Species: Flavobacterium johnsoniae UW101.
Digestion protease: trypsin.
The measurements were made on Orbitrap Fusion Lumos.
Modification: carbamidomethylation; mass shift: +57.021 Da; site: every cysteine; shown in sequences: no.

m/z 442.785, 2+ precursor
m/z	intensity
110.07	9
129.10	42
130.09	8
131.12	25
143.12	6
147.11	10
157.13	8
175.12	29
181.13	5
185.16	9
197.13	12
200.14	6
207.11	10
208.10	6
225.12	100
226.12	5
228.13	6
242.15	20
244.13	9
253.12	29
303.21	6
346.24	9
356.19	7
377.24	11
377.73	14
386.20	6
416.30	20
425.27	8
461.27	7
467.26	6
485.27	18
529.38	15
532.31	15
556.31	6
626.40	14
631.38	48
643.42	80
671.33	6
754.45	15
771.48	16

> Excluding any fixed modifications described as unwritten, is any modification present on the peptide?
No, none.

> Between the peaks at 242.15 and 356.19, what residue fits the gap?
Gap 114.04: asparagine (N), residue mass 114.04.

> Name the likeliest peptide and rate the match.
LQNILKR
Assignment confidence: 90%
Competing matches: IQNLLKR, probability 5%

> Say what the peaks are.
y1+ (175.12), y2+ (303.21), y3+ (416.30), y4+ (529.38), y5+ (643.42), y6+ (771.48), b2+ (242.15), b3+ (356.19), y5-NH3+ (626.40), y6-NH3+ (754.45), y6-NH3++ (377.73), b2-NH3+ (225.12), NI-CO internal (200.14), NI internal (228.13)

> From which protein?
Two component transcriptional regulator, winged helix family (Fjoh_4521, A5FB99), residues 113 to 119; number of other genes with the same peptide: 1.